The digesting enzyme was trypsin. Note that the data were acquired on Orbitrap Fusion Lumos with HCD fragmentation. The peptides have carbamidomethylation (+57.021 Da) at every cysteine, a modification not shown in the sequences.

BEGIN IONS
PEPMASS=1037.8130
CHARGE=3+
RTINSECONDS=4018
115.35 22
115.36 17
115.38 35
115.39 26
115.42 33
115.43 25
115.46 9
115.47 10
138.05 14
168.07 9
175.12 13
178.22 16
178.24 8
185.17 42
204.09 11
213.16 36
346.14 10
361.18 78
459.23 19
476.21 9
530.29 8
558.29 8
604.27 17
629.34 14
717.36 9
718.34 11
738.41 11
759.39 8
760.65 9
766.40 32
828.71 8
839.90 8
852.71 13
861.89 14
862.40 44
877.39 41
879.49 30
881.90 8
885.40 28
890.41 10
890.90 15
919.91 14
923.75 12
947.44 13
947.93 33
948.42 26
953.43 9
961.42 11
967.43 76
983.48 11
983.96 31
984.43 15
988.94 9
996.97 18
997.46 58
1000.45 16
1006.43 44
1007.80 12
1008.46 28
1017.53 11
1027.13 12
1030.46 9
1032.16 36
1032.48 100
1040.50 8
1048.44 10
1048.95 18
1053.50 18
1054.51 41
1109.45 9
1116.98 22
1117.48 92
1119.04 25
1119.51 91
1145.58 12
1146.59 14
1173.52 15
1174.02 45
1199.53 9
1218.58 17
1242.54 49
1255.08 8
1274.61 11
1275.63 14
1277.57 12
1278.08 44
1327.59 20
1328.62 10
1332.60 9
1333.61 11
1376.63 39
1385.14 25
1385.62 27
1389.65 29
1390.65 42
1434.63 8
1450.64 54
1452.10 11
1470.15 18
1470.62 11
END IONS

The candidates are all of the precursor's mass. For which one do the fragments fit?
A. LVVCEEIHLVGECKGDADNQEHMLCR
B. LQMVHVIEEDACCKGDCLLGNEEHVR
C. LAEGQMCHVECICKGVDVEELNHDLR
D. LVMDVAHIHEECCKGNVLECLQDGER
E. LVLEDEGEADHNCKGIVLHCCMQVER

Candidate D, LVMDVAHIHEECCKGNVLECLQDGER.

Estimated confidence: 0.99
Peak labels: 175.12 is y1+; 185.17 is a2+; 213.16 is b2+; 346.14 is internal-VMD; 361.18 is y3+; 459.23 is b4+; 476.21 is y4+; 558.29 is b5+; 604.27 is y5+; 629.34 is b6+; 717.36 is y6+; 766.40 is b7+; 861.89 is b14++; 877.39 is y7+; 879.49 is b8+; 881.90 is b15-NH3++; 890.41 is b15++; 890.90 is b15++ iso1; 947.44 is b16++; 996.97 is b17++; 1006.43 is y8+; 1048.44 is y17++; 1048.95 is y17++ iso1; 1053.50 is b18++; 1116.98 is y18++; 1119.51 is y9+; 1145.58 is b10+; 1146.59 is b10+ iso1; 1173.52 is y19++; 1218.58 is y10+; 1274.61 is b11+; 1277.57 is y21++; 1332.60 is y11+; 1333.61 is y11+ iso1; 1389.65 is y12+; 1390.65 is y12+ iso1; 1434.63 is b12+